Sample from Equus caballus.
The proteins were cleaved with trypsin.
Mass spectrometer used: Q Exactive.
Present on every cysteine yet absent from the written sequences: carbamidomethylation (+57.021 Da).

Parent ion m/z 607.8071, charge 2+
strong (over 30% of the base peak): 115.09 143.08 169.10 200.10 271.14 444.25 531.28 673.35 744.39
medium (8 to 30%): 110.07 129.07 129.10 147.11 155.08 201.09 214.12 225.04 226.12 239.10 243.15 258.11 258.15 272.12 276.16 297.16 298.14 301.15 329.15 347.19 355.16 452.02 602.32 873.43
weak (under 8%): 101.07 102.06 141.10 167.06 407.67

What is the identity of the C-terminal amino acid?
Lysine (K)

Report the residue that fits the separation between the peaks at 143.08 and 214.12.
Peak-to-peak difference 71.04; matches alanine (A), residue mass 71.04.

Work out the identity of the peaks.
mz,ion
101.07,internal AG-CO
102.06,Imm-E
115.09,a2
129.07,internal AG
129.10,y1-H2O
141.10,internal PA-CO
143.08,b2
147.11,y1
169.10,internal PA
200.10,internal AAG
201.09,internal AE
214.12,b3
243.15,a4
258.11,internal GAE
258.15,y2-H2O
271.14,b4
272.12,internal AEA
276.16,y2
298.14,internal PAE
301.15,internal AAAS
329.15,internal AGAE
347.19,y3
444.25,y4
531.28,y5
602.32,y6
673.35,y7
744.39,y8
873.43,y9

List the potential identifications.
AAAGAEAAASPAEK
Confidence: 99%